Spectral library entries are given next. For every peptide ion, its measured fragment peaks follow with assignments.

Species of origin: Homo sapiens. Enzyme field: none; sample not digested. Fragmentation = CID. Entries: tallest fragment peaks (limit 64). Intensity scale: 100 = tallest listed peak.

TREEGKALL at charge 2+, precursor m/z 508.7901
(151.136 10)
(157.133 6)
(178.242 6)
(245.186 9) y2
(258.156 4) b2
(334.086 9)
(351.182 9) b6^2+
(370.245 4) internal GKAL
(377.695 51) b7-18^2+
(386.700 18) b7^2+
(396.087 13)
(398.719 7)
(402.715 4)
(407.723 8)
(420.732 7)
(429.245 61)
(434.236 14) b8-18^2+
(443.210 5)
(443.243 100) b8^2+
(452.248 20)
(454.205 4)
(483.504 3)
(485.788 16)
(486.776 5)
(490.737 4)
(490.778 6)
(491.244 5)
(493.734 3)
(516.241 13) b4
(526.798 4)
(532.324 39)
(543.793 5)
(544.044 3)
(573.263 9) b5
(579.990 4)
(583.300 4)
(583.631 4)
(583.963 4)
(584.296 3)
(589.304 6)
(589.638 4)
(589.970 4)
(590.289 21)
(590.827 5)
(596.823 4)
(596.972 4)
(602.311 4)
(602.643 4)
(602.975 6)
(608.649 3)
(610.979 5)
(611.308 9)
(611.643 7)
(612.326 3)
(616.829 4)
(616.983 7)
(617.317 8)
(617.996 3)
(619.339 4)
(672.357 4)
(701.358 63) b6
(749.390 3)
(754.384 15) b7-18
(772.395 21) b7
Probability correct: 99%

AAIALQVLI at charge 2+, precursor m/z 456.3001
(121.317 5)
(125.740 5)
(136.441 6)
(151.084 18)
(151.092 60)
(155.648 5)
(171.508 6)
(178.244 83)
(178.254 37)
(189.679 6)
(245.186 9) y2
(248.742 7)
(271.716 6)
(301.101 36)
(343.123 31)
(344.255 52) y3
(355.341 8)
(390.751 14)
(408.646 8)
(418.442 7)
(438.263 14)
(438.807 31)
(439.181 10)
(439.252 31)
(439.326 42)
(440.285 79) b5
(441.642 7)
(472.313 79) y4
(491.874 9)
(568.346 100) b6
(585.395 10) y5
(656.434 8) y6
(667.411 35) b7
(780.498 57) b8
(799.414 8)
Probability correct: 85%
Also possible: AVVGLGAVIL (10%); AGVVAGIVLI (5%)

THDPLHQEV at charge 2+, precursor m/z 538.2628
(151.135 24)
(195.088 17)
(209.103 15)
(223.020 15)
(229.118 7) y2-18
(239.114 57) b2
(281.051 11)
(283.047 14)
(299.061 17)
(301.058 22)
(320.036 13)
(336.131 10) b3-18
(337.063 18)
(354.115 50)
(354.140 73) b3
(357.177 17) y3-18
(396.684 8)
(415.200 28) b7^2+
(419.104 9)
(430.721 38)
(451.130 10)
(455.661 16)
(460.207 8)
(464.175 20)
(464.667 32)
(465.725 9)
(468.158 28)
(469.214 9)
(470.715 14) b8-18^2+
(473.180 21)
(479.722 100) b8^2+
(487.738 15) y8^2+
(492.220 9)
(503.546 8)
(505.106 74)
(506.303 12)
(510.230 36)
(511.738 17)
(512.244 29) y4
(515.257 7)
(515.723 8)
(519.723 7)
(520.141 8)
(520.711 17)
(521.138 78)
(521.209 97)
(550.201 9)
(564.276 12) b5
(567.228 11)
(591.288 37)
(609.299 66)
(701.337 38) b6
(705.330 37)
(720.333 10)
(722.383 91) y6
(723.335 75)
(741.313 14)
(767.304 10)
(792.360 9)
(820.384 10) y7-17
(829.393 16) b7
(837.409 82) y7
(868.351 30)
(928.332 8)
Probability correct: 99%

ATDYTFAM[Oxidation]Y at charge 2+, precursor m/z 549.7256
(151.089 24)
(177.112 27)
(178.251 21)
(182.081 21) y1
(219.077 11)
(221.084 88)
(221.138 21)
(225.043 11)
(239.094 58)
(265.164 14)
(266.167 15)
(288.118 8) b3
(295.102 44)
(309.191 13)
(310.193 15)
(311.105 7) y2-18
(311.195 19)
(329.116 66) y2
(329.205 10)
(353.215 11)
(354.219 12)
(355.222 23)
(366.147 32) internal FAM[Oxidation]
(369.121 98)
(371.155 6)
(373.233 8)
(397.242 6)
(398.246 8)
(399.247 19)
(400.153 100) y3
(416.257 8)
(417.257 14)
(423.186 16) a4
(428.239 7)
(428.740 46)
(443.140 37)
(443.274 16)
(451.181 34) b4
(459.189 11)
(459.280 7)
(460.281 12)
(461.285 48)
(504.308 8)
(505.311 74)
(509.726 15)
(514.297 7)
(516.208 15)
(517.727 13) precursor-64^2+
(518.754 10)
(529.211 8) y4-18
(531.327 21)
(533.188 12)
(534.220 28) b5-18
(567.300 6)
(648.268 52) y5
(681.287 28) b6-18
(699.297 91) b6
(752.324 12) b7-18
(770.335 31) b7
(856.475 24)
(862.410 15)
(899.361 18) b8-18
(916.434 7)
(917.367 67) b8
Probability correct: 99%